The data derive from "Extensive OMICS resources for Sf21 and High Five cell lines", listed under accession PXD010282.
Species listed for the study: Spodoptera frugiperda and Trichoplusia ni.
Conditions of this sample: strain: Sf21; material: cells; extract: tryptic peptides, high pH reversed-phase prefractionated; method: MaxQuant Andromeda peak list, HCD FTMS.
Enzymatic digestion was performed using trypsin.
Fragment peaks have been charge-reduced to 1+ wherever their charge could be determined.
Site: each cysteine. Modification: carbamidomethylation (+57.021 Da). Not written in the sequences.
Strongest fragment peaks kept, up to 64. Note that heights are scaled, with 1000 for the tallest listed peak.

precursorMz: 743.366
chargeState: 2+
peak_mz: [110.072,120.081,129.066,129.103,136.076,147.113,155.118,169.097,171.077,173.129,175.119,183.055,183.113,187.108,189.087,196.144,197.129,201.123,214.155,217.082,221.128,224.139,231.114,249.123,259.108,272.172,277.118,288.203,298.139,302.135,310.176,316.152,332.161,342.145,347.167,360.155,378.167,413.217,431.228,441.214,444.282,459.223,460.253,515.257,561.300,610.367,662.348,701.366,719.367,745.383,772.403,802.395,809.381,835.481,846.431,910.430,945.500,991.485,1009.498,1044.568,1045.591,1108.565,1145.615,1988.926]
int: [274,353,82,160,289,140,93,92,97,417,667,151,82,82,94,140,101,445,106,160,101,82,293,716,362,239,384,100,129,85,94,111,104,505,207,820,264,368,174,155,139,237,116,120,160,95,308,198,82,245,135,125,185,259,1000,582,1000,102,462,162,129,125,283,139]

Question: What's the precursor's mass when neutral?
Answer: It comes to 1484.717 Da, via (m/z − 1.00728) × 2.

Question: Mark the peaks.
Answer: y1 +R at 175.119 | y3 +GD at 347.167 | y4 +L at 460.253 | y5 +T at 561.300 | y6 +T at 662.348 | y7 +M[Oxidation] at 809.381 | y8 +T at 910.430 | y9 +V at 1009.498 | y10 +V at 1108.565 | b2 +EF at 277.118 | b3 +T at 378.167 | y7-CH4SO at 745.383 | y8-CH4SO at 846.431 | y9-CH4SO at 945.500 | y9-H2O at 991.485 | y10-CH4SO at 1044.568 | y11-CH4SO at 1145.615 | b2-H2O at 259.108 | b3-H2O at 360.155 | b4-H2O at 459.223 | a2 at 249.123 | immonium F at 120.081

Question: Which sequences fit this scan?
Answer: EFTVVTM[Oxidation]TTLGDR - 99%

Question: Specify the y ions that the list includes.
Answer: y1, y3, y4, y5, y6, y7, y8, y9 and y10.

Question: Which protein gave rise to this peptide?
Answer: hydroxymethylbilane synthase (SFRICE_007553, A0A2H1WSS2, Spodoptera frugiperda), residues 38 to 50; the same sequence is also encoded elsewhere (other genes: 1).

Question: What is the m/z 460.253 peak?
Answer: What appears at m/z 460.253 is y4, namely the last 4 residues (LGDR), charge 1+.

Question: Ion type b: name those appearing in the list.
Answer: b2 and b3.